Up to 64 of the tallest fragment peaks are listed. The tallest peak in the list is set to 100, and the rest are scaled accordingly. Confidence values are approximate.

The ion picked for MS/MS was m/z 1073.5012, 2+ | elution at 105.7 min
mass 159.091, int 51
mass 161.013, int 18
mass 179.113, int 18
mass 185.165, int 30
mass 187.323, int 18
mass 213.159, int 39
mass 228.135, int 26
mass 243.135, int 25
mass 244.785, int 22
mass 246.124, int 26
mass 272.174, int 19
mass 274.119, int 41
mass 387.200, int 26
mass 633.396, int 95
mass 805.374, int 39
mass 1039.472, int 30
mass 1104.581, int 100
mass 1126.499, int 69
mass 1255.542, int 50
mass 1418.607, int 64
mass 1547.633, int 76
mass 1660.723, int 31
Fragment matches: {"y(7)": 805.374, "y(9)": 1039.472, "y(10)": 1126.499, "y(11)": 1255.542, "y(12)": 1418.607, "y(13)": 1547.633, "y(14)": 1660.723, "b(2)": 213.159, "a(2)": 185.165, "LE internal": 243.135, "SW-CO internal": 246.124, "SW internal": 274.119, "SWL internal": 387.200, "Imm-W": 159.091}
Potential peptides: {"IVSWLEYESSFSNEEAQK": "strong"}
Mods: none
Molecular formula: C96H140N22O34
Error: -1.1 ppm
Matched intensity: 65%
Cleavages seen: 8 of 17
Source protein: Peptidyl-prolyl cis-trans isomerase FKBP4 (FKBP4, Q02790)
Residues: 296-313
Protein's organism: Homo sapiens
Neutral mass: 2144.988 Da
Residues whose order the peaks leave open: I1-V2, S3-W4, S10-F11, S12-K18

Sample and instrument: The sample was prepared from Homo sapiens. Experimental condition: material: retinal pigment epithelium, organelle-enriched fraction; clinical group: early AMD (Minnesota Grading System stage 2). Digested with trypsin. Instrument = Orbitrap Fusion Lumos.